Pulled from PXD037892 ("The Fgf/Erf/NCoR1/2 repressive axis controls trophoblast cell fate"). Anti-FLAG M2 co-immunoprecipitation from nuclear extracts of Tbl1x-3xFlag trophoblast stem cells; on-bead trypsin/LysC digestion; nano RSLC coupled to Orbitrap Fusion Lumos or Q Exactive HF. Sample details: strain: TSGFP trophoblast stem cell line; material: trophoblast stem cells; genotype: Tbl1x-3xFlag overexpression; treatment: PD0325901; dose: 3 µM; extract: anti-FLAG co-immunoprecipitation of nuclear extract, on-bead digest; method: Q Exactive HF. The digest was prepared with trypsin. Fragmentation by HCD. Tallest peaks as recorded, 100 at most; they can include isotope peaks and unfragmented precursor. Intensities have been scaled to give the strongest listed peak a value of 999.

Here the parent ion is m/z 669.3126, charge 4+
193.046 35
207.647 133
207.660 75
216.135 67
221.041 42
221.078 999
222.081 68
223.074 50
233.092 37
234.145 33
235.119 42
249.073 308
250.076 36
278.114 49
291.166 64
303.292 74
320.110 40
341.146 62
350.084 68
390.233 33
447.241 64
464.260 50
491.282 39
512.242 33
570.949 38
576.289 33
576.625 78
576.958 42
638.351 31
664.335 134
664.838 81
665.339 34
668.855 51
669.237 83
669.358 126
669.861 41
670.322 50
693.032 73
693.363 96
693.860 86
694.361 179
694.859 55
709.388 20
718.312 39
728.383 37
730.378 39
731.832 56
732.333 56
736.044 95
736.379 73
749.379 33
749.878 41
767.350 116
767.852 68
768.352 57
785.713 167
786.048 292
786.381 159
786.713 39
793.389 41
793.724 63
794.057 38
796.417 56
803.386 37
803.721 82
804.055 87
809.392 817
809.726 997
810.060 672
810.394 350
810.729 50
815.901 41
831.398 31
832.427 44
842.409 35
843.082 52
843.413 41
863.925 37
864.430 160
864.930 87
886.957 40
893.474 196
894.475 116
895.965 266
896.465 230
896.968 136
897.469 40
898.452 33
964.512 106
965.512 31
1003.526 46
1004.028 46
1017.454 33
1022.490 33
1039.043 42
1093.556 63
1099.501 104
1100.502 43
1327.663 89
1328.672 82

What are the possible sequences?
1. C[+45.9877]VAC[+45.9877]EASKPTHKPHEAPSAFTVGSK 0.99

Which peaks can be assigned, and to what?
221.078 -> a2; 809.726 -> y23(3+)+i; 809.392 -> y23(3+); 810.060 -> y23(3+)+2i; 810.394 -> y23(3+)+3i; 249.073 -> b2; 786.048 -> y22(3+)+i; 895.965 -> y17(2+); 896.465 -> y17(2+)+i; 893.474 -> y9; 785.713 -> y22(3+); 786.381 -> y22(3+)+2i; 896.968 -> y17(2+)+2i; 664.335 -> y13(2+); 894.475 -> y9+i; 964.512 -> y10; 693.363 -> y20(3+)+i; 736.044 -> y21(3+); 1327.663 -> y13; 1328.672 -> y13+i; 664.838 -> y13(2+)+i; 736.379 -> y21(3+)+i; 693.032 -> y20(3+); 222.081 -> a2+i; 350.084 -> internal-AC[+45.9877]E; 216.135 -> y2-18; 447.241 -> y9(2+); 291.166 -> y3; 1093.556 -> y11; 796.417 -> y8; 464.260 -> internal-KPTH; 1004.028 -> y19(2+)+i; 1003.526 -> y19(2+); 1039.043 -> y20(2+); 235.119 -> internal-PH; 221.041 -> internal-AC[+45.9877]; 886.957 -> y17-18(2+); 320.110 -> b3; 897.469 -> y17(2+)+3i; 491.282 -> y5; 786.713 -> y22(3+)+3i; 728.383 -> y14(2+); 250.076 -> b2+i; 193.046 -> internal-AC[+45.9877]-28; 842.409 -> y24(3+); 665.339 -> y13(2+)+2i; 390.233 -> y4; 234.145 -> y2; 638.351 -> y6; 965.512 -> y10+i; 709.388 -> y7

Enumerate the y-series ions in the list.
y2, y3, y4, y5, y6, y7, y8, y9, y10, y11, y13, y14, y17, y19, y20, y21, y22, y23 and y24.

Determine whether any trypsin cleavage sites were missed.
No.

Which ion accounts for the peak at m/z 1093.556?
It is y11 at m/z 1093.556: the last 11 residues (EAPSAFTVGSK), charge 1+.